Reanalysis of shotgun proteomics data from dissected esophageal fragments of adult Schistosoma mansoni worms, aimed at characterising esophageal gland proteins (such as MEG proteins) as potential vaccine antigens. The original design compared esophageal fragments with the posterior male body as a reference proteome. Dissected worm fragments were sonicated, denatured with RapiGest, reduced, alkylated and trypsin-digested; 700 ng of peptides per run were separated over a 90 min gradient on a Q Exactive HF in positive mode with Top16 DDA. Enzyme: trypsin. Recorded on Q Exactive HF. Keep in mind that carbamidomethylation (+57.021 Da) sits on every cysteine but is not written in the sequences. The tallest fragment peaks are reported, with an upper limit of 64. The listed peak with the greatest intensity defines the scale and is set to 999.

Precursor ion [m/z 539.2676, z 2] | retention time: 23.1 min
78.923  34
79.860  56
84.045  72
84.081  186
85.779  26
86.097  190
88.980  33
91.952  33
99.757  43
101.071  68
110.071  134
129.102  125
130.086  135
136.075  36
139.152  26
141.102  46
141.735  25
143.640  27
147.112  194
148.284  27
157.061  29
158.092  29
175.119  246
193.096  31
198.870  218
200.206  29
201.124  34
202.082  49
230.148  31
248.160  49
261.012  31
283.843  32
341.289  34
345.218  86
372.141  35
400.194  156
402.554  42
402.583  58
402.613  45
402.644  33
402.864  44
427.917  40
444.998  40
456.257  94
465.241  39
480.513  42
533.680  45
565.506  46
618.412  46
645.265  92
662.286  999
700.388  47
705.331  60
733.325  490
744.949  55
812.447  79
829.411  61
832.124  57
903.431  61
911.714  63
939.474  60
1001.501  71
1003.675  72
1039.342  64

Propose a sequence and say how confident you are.
RGADFDAPTK, confident

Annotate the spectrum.
84.08 -> imm K-NH3 | 129.10 -> y1-H2O | 130.09 -> y1-NH3 | 147.11 -> y1 | 230.15 -> y2-H2O | 248.16 -> y2 | 400.19 -> b4 | 645.27 -> b6-NH3 | 662.29 -> b6 | 705.33 -> a7 | 733.33 -> b7

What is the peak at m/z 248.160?
m/z 248.160 is identified as y2, representing the last 2 residues (TK), charge 1+.